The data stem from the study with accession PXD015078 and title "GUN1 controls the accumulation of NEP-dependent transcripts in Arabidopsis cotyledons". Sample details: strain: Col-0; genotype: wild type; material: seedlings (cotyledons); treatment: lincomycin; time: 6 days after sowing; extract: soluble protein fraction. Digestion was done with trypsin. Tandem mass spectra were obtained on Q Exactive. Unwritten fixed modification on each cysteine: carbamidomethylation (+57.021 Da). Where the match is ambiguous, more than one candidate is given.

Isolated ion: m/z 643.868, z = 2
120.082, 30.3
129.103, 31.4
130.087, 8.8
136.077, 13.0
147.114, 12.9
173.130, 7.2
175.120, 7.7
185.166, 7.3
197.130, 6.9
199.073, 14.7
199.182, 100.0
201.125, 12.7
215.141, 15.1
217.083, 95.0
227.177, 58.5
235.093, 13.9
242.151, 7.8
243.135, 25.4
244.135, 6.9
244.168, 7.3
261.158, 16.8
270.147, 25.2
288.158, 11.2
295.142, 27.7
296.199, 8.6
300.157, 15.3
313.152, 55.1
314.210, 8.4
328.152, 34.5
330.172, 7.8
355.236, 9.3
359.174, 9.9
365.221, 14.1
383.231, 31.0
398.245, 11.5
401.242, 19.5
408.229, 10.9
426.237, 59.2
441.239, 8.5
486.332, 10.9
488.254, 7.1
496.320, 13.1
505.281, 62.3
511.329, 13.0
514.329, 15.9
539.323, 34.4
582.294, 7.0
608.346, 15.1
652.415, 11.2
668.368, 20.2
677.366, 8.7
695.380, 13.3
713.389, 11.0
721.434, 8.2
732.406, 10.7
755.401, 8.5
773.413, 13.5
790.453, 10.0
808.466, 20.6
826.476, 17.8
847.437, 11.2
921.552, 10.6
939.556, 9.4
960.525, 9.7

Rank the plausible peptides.
1. LISSLPSQLLES 99%

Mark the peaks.
235.093 [y2]; 773.413 [y7]; 227.177 [b2]; 314.210 [b3]; 401.242 [b4]; 514.329 [b5]; 826.476 [b8]; 939.556 [b9]; 217.083 [y2-H2O]; 330.172 [y3-H2O]; 755.401 [y7-H2O]; 296.199 [b3-H2O]; 383.231 [b4-H2O]; 496.320 [b5-H2O]; 808.466 [b8-H2O]; 921.552 [b9-H2O]; 199.182 [a2]; 486.332 [a5]; 270.147 [int. ISS-H2O]; 288.158 [int. ISS]; 295.142 [int. PSQ-H2O]; 313.152 [int. PSQ]; 355.236 [int. QLL]; 426.237 [int. LPSQ]; 539.323 [int. PSQLL]; 668.368 [int. PSQLLE]

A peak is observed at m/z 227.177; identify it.
The ion b2 accounts for m/z 227.177: the first 2 residues (LI), charge 1+.

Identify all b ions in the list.
b2, b3, b4, b5, b8 and b9.